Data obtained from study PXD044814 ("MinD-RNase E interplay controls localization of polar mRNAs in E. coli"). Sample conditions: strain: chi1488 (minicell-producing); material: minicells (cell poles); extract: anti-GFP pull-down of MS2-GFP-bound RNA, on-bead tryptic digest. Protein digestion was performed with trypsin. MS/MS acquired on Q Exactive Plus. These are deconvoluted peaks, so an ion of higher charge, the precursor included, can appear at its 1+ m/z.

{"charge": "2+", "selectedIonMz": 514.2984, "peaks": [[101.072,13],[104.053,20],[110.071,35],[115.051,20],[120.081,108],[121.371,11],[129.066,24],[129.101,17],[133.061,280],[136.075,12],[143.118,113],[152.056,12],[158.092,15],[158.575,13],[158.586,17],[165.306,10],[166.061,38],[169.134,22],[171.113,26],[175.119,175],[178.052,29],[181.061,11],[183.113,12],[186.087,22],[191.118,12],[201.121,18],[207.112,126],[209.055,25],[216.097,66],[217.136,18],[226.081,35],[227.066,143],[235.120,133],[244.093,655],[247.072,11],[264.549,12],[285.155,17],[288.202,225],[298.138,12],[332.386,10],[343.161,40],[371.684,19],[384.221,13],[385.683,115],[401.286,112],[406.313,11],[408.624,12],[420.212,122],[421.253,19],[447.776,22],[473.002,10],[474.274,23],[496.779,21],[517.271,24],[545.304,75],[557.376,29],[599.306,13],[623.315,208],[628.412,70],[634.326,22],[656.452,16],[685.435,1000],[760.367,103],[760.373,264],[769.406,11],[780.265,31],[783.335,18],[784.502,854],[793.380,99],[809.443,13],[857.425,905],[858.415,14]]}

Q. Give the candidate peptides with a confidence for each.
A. DQVGNILIR
Reliability: near certain
Lower-ranked matches: none

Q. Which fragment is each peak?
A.
101.072,imm(Q)
158.092,y(1)-17
175.119,y(1)
216.097,a(2)
226.081,b(2)-18
227.066,b(2)-17
244.093,b(2)
285.155,QVG internal
288.202,y(2)
343.161,b(3)
384.221,VGNI internal
401.286,y(3)
628.412,y(5)
685.435,y(6)
784.502,y(7)

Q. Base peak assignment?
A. At m/z 685.435: y(6), corresponding to the last 6 residues (GNILIR), charge 1+.

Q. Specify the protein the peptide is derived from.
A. Cytosol non-specific dipeptidase (pepD, P15288), residues 50 to 58.

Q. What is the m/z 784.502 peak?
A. For m/z 784.502, the assignment is y(7): the last 7 residues (VGNILIR), charge 1+.